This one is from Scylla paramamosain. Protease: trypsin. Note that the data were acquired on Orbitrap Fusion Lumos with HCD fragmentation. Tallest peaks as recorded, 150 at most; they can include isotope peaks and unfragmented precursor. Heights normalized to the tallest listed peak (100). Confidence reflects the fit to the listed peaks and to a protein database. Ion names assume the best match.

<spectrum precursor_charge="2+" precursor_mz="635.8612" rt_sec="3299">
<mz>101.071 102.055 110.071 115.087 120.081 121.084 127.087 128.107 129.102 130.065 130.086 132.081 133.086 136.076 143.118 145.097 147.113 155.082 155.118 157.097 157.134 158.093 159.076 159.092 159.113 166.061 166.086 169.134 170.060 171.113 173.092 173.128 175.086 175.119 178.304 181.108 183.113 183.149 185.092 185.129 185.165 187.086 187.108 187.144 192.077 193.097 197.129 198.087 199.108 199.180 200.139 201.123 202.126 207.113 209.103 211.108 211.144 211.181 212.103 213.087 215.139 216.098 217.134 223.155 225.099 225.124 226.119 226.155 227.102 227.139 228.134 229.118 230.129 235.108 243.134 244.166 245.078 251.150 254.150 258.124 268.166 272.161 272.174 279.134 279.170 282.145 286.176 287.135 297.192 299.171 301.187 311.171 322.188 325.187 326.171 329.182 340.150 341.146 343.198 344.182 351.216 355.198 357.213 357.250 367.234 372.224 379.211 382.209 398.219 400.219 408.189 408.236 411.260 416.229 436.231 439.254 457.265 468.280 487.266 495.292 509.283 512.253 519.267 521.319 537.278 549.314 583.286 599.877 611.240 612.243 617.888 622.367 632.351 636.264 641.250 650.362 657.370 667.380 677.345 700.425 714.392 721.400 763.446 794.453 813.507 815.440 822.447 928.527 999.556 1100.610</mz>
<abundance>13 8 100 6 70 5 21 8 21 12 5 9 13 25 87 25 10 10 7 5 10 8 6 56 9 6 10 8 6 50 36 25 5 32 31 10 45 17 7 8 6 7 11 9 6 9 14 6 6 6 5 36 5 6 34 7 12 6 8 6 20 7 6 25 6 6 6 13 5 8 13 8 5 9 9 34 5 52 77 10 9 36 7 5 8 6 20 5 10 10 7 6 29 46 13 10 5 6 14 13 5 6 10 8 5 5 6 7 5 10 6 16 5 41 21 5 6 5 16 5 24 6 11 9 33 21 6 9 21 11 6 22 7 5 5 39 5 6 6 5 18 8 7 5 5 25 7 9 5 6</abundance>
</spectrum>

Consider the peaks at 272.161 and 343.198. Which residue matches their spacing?
For a gap of 71.037, the match is alanine (A), with residue mass 71.037.

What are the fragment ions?
166.086 y1 +F, 279.170 y2 +L, 416.229 y3 +H, 487.266 y4 +A, 657.370 y6 +GI, 714.392 y7 +G, 815.440 y8 +T, 928.527 y9 +L, 999.556 y10 +A, 1100.610 y11 +T, 171.113 b2 +AV, 272.161 b3 +T, 343.198 b4 +A, 398.219 y3-H2O, 254.150 b3-H2O, 325.187 b4-H2O, 143.118 a2, 244.166 a3, 198.087 TGG-H2O internal, 216.098 TGG internal, 228.134 GGI internal, 268.166 TAL-H2O internal, 286.176 TAL internal, 299.171 GGIA internal, 322.188 IAH internal, 329.182 LTGG internal, 379.211 GIAH internal, 110.071 imm(H), 120.081 imm(F), 121.084 imm(F) 13C

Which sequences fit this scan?
AVTALTGGIAHLF (secure, 99%)